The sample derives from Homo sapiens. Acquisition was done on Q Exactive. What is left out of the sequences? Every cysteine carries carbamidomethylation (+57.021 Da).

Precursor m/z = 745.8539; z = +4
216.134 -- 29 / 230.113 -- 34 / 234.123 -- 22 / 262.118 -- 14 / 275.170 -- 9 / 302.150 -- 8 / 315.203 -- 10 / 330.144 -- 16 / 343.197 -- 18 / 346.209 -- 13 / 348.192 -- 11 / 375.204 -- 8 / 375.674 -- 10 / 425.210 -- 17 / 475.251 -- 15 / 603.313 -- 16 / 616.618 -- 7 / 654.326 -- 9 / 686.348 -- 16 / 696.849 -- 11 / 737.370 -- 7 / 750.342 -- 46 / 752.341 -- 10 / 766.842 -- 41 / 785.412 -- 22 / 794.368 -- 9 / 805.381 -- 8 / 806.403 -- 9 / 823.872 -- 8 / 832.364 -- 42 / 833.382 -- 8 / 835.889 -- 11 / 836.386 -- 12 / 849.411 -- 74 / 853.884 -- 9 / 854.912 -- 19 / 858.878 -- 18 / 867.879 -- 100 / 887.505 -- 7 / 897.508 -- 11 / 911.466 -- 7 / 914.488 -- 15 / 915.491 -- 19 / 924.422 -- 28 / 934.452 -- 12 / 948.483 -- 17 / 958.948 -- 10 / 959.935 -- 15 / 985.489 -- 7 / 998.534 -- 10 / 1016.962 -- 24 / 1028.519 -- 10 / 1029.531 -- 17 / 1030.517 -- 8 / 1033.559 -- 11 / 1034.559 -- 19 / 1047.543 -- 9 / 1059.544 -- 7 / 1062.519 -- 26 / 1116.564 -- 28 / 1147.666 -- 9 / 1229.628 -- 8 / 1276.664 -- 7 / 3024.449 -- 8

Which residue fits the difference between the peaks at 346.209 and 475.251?
The gap comes to 129.042. The residue that fits is glutamate (E), residue mass 129.043.

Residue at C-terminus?
Lysine [K].

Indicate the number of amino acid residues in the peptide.
Its length is 26 residues.

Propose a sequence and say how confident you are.
SKPDKDLLM(+15.99)EEDDMALANVVM(+15.99)QEAQK (prob. 95%) or SKPDKDLLMEEDDM(+15.99)ALANVVM(+15.99)QEAQK (prob. 5%)
Positional isomers that this scan does not fully resolve.

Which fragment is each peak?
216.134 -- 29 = b2 / 230.113 -- 34 = ? / 234.123 -- 22 = ? / 262.118 -- 14 = ? / 275.170 -- 9 = y2 / 302.150 -- 8 = ? / 315.203 -- 10 = ? / 330.144 -- 16 = ? / 343.197 -- 18 = ? / 346.209 -- 13 = y3 / 348.192 -- 11 = ? / 375.204 -- 8 = ? / 375.674 -- 10 = y6++ / 425.210 -- 17 = y7++ / 475.251 -- 15 = y4 / 603.313 -- 16 = y5 / 616.618 -- 7 = b16+++ / 654.326 -- 9 = ? / 686.348 -- 16 = y6-CH4SO / 696.849 -- 11 = ? / 737.370 -- 7 = ? / 750.342 -- 46 = y6 / 752.341 -- 10 = ? / 766.842 -- 41 = b13++ / 785.412 -- 22 = y7-CH4SO / 794.368 -- 9 = ? / 805.381 -- 8 = ? / 806.403 -- 9 = ? / 823.872 -- 8 = ? / 832.364 -- 42 = b14++ / 833.382 -- 8 = ? / 835.889 -- 11 = ? / 836.386 -- 12 = ? / 849.411 -- 74 = y7 / 853.884 -- 9 = ? / 854.912 -- 19 = ? / 858.878 -- 18 = b15-H2O++ / 867.879 -- 100 = b15++ / 887.505 -- 7 = ? / 897.508 -- 11 = b8 / 911.466 -- 7 = ? / 914.488 -- 15 = ? / 915.491 -- 19 = ? / 924.422 -- 28 = b16++ / 934.452 -- 12 = ? / 948.483 -- 17 = y8 / 958.948 -- 10 = ? / 959.935 -- 15 = b17++ / 985.489 -- 7 = ? / 998.534 -- 10 = y9-CH4SO / 1016.962 -- 24 = b18++ / 1028.519 -- 10 = ? / 1029.531 -- 17 = ? / 1030.517 -- 8 = ? / 1033.559 -- 11 = ? / 1034.559 -- 19 = ? / 1047.543 -- 9 = ? / 1059.544 -- 7 = ? / 1062.519 -- 26 = y9 / 1116.564 -- 28 = ? / 1147.666 -- 9 = ? / 1229.628 -- 8 = y11-NH3 / 1276.664 -- 7 = ? / 3024.449 -- 8 = ?

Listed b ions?
b2, b8, b13, b14, b15, b16, b17 and b18.

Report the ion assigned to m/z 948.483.
The peak at m/z 948.483 is the ion y8, which here means the last 8 residues (VVMQEAQK), charge 1+.

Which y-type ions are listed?
y2, y3, y4, y5, y6, y7, y8 and y9.

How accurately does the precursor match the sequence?
That is an error of -0.3 ppm, since the calculated m/z is 745.8542.